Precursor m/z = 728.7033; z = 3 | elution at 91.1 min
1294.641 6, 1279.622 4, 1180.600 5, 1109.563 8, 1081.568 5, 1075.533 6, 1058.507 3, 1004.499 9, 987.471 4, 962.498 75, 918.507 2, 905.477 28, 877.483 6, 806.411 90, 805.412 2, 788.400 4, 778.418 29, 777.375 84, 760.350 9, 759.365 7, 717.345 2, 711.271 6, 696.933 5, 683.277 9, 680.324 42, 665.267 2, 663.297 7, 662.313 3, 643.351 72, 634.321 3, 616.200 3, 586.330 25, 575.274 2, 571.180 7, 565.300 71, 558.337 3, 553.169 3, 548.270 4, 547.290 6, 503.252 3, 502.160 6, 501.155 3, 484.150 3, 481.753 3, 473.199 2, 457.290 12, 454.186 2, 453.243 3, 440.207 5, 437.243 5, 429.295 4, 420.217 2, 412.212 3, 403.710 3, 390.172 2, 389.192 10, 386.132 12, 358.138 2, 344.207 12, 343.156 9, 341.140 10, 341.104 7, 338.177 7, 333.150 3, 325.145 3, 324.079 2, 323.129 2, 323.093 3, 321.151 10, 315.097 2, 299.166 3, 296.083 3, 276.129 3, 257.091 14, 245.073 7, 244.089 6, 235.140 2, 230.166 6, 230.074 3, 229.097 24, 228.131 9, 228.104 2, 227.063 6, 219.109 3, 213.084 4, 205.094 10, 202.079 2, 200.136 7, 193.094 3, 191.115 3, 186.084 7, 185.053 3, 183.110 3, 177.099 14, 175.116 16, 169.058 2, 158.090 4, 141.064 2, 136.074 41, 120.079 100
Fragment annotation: y1 +R 175.12, y2 +Y 338.18, y3 +V 437.24, y4 +Q 565.30, y5 +N(deam) 680.32, y6 +P 777.38, y6++ 389.19, y8 +NL 1004.50, y9 +A 1075.53, y11 +GF 1279.62, b1 +(tmt)-N 344.21, b2 +L 457.29, b3 +E 586.33, b4 +G 643.35, b5 +Y 806.41, b6 +V 905.48, b7 +G 962.50, b8 +F 1109.56, b9 +A 1180.60, b10 +N 1294.64, y1-NH3 158.09, y2-NH3 321.15, y3-NH3 420.22, y4-H2O 547.29, y4-NH3 548.27, y5-NH3 663.30, y6-NH3 760.35, y8-NH3 987.47, y9-NH3 1058.51, b5-H2O 788.40, a2 429.30, a3 558.34, a5 778.42, a6 877.48, a8 1081.57, internal GF-CO 177.10, internal AN 186.08, internal FA-CO 191.12, internal NL-CO 200.14, internal GF 205.09, internal PN(deam) 213.08, internal FA 219.11, internal NL 228.13, internal N(deam)Q 244.09, internal GFA 276.13, internal ANL 299.17, internal FAN 333.15, internal PN(deam)Q 341.14, internal N(deam)QV 343.16, internal GFAN 390.17, internal NLPN(deam) 440.21, imm. F 120.08, imm. Y 136.07, cleaved tag 230.17
Best candidate: (tmt)-NLEGYVGFANLPN(deam)QVYR (0.99)
Formula: C97[13C]4H151N24[15N]O29
Theoretical neutral mass: 2183.1214 Da
Matched intensity: 82%
Backbone bonds with an ion: 16 of 16
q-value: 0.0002
Protein: Septin-7 (Septin7, O55131)
Location: 25-41
Species: Mus musculus
Neutral mass: 2183.088 Da
Residues whose order the peaks leave open: none

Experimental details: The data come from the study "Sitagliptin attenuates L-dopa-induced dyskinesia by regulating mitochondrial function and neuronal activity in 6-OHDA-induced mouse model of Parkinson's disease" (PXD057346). The sample comes from Mus musculus. Sample conditions: run type: fraction series; material: striatum; mixed conditions: vehicle + L-dopa and sitagliptin + L-dopa; fraction: fraction 03. Protein digestion was performed with trypsin. Acquired on Orbitrap Exploris 240 with HCD.